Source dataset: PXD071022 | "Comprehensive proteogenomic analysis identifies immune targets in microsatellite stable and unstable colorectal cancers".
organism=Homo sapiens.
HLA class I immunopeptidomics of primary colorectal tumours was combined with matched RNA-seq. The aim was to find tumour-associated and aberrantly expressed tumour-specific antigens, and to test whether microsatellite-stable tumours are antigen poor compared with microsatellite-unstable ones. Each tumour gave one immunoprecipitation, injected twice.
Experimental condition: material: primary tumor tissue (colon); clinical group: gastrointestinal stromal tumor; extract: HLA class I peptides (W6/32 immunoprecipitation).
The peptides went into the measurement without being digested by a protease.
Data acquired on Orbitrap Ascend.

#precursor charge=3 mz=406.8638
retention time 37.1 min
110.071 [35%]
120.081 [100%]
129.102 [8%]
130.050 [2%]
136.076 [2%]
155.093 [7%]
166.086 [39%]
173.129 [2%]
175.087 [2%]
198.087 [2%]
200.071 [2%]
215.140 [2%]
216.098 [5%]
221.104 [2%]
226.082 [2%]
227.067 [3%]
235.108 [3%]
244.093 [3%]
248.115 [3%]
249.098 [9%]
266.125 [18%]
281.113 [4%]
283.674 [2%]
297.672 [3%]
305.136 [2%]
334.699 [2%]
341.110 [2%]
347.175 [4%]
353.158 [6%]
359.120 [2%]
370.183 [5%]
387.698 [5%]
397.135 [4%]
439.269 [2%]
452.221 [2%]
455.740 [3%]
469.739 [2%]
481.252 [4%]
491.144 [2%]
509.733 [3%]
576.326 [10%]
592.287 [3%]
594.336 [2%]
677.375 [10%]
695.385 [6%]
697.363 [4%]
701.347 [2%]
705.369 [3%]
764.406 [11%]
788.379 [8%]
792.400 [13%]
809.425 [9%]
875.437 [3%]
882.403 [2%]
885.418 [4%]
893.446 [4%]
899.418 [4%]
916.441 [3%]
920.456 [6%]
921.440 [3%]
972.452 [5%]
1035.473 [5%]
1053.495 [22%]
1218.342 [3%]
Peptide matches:
  HQSKLTNEDF | confident
Precursor error: +1.6 ppm | Backbone bonds with an ion: 8 of 9 | Source protein: Protein Red (IK, Q13123) | Position in protein: 27-36 | Protein's organism: Homo sapiens | Measured neutral mass: 1217.570 Da | Order not fixed by the main ion series: H1-Q2
Marked peaks: 120.081: immonium F | 166.086: y1 | 110.071: immonium H | 1053.495: b9 | 266.125: b2 | 792.400: b7-NH3 | 576.326: b5-H2O | 677.375: b6-H2O | 249.098: b2-NH3 | 809.425: b7 | 695.385: b6 | 920.456: b8-H2O | 353.158: b3 | 216.098: internal QS | 481.252: b4 | 281.113: y2 | 244.093: internal NE | 248.115: b2-H2O | 921.440: b8-NH3 | 297.672: b5 2+ | 594.336: b5 | 226.082: internal NE-H2O | 359.120: internal NED | 341.110: internal NED-H2O | 469.739: b8 2+ | 215.140: internal LT | 198.087: internal QS-H2O